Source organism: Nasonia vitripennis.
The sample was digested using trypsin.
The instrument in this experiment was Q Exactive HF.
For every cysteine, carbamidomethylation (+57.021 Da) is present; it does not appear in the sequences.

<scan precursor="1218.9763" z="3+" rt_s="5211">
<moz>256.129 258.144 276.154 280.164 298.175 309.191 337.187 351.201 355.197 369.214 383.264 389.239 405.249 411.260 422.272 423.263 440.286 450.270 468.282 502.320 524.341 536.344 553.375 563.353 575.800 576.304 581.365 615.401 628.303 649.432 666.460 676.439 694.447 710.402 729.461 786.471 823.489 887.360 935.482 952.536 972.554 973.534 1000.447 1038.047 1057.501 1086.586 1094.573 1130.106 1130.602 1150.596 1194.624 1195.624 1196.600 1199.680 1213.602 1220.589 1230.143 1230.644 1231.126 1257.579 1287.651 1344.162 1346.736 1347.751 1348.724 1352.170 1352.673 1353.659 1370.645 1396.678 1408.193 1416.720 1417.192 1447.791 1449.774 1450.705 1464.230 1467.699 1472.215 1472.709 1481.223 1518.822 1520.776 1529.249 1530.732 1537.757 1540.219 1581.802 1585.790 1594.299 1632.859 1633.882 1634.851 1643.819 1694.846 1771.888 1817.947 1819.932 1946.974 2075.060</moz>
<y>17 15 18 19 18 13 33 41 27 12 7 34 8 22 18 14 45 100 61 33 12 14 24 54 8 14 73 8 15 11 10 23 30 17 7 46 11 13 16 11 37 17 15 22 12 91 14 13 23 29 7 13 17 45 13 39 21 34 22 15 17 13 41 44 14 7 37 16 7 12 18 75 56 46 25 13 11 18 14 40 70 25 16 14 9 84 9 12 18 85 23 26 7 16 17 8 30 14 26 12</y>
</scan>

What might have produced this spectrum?
IGPTVLIEEEDAEALKEGQNATFINWGNLLIEK - probable

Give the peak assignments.
276.154	y(2) +EK
389.239	y(3) +I
502.320	y(4) +L
615.401	y(5) +L
729.461	y(6) +N
786.471	y(7) +G
972.554	y(8) +W
1086.586	y(9) +N
1199.680	y(10) +I
1346.736	y(11) +F
1447.791	y(12) +T
1518.822	y(13) +A
1632.859	y(14) +N
1817.947	y(16) +GQ
1946.974	y(17) +E
2075.060	y(18) +K
1038.047	y(18)^2+
1094.573	y(19)^2+ +L
1130.106	y(20)^2+ +A
1194.624	y(21)^2+ +E
1230.143	y(22)^2+ +A
1287.651	y(23)^2+ +D
1352.170	y(24)^2+ +E
1416.720	y(25)^2+ +E
1481.223	y(26)^2+ +E
1537.757	y(27)^2+ +I
1594.299	y(28)^2+ +L
1643.819	y(29)^2+ +V
369.214	b(4)
468.282	b(5) +V
581.365	b(6) +L
694.447	b(7) +I
823.489	b(8) +E
952.536	b(9) +E
1196.600	b(11) +ED
1396.678	b(13) +AE
1467.699	b(14) +A
1520.776	b(28)^2+
258.144	y(2)-H2O
1408.193	y(25)-NH3^2+
1472.215	y(26)-H2O^2+
1472.709	y(26)-NH3^2+
1529.249	y(27)-NH3^2+
1585.790	y(28)-NH3^2+
1634.851	y(29)-H2O^2+
351.201	b(4)-H2O
450.270	b(5)-H2O
563.353	b(6)-H2O
676.439	b(7)-H2O
1819.932	b(17)-H2O
440.286	a(5)
256.129	internal-GPT
280.164	internal-PTV-H2O
298.175	internal-PTV
355.197	internal-GPTV
411.260	internal-PTVL
524.341	internal-PTVLI
1130.602	y(20)^2+ isotope
1230.644	y(22)^2+ isotope
1347.751	y(11) isotope

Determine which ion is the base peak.
The ion b(5)-H2O accounts for m/z 450.270: the first 5 residues (IGPTV), charge 1+ after loss of water.